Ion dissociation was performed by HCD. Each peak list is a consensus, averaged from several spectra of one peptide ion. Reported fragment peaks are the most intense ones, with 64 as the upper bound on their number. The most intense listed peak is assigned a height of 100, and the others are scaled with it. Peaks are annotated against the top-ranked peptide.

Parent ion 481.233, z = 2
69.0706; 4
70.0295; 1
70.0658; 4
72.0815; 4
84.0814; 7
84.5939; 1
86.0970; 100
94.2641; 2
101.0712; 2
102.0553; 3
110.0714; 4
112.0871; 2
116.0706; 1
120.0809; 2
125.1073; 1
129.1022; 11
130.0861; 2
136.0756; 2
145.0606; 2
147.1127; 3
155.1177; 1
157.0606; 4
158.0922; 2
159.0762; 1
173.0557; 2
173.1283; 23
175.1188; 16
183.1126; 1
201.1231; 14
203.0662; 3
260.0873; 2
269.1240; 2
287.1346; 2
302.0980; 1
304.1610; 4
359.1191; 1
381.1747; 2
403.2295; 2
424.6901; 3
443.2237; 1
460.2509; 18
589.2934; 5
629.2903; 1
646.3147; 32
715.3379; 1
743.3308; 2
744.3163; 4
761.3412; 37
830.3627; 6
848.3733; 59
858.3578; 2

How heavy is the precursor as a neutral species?
A neutral mass of 960.451 Da follows from (m/z − 1.00728) × 2.

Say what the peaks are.
y1 +R at 175.1188; y2 +E at 304.1610; y3 +V at 403.2295; y4 +G at 460.2509; y5 +E at 589.2934; y6 +G at 646.3147; y7 +N[+0.9840] at 761.3412; y7^2+ at 381.1747; y8 +S at 848.3733; y8^2+ at 424.6901; b2 +IS at 201.1231; y1-NH3 at 158.0922; y2-NH3 at 287.1346; y4-NH3 at 443.2237; y6-NH3 at 629.2903; y7-H2O at 743.3308; y7-NH3 at 744.3163; y8-H2O at 830.3627; b2-H2O at 183.1126; a2 at 173.1283; int N[+0.9840]G-CO at 145.0606; int N[+0.9840]G at 173.0557; int SN[+0.9840] at 203.0662; int SN[+0.9840]G at 260.0873; int N[+0.9840]GE at 302.0980; int N[+0.9840]GEG at 359.1191; Imm-V at 72.0815; Imm-L/I at 86.0970; Imm-E at 102.0553; Imm-R-NH3 at 112.0871

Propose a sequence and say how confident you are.
#1 ISN[+0.9840]GEGVER 99%

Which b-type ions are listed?
b2.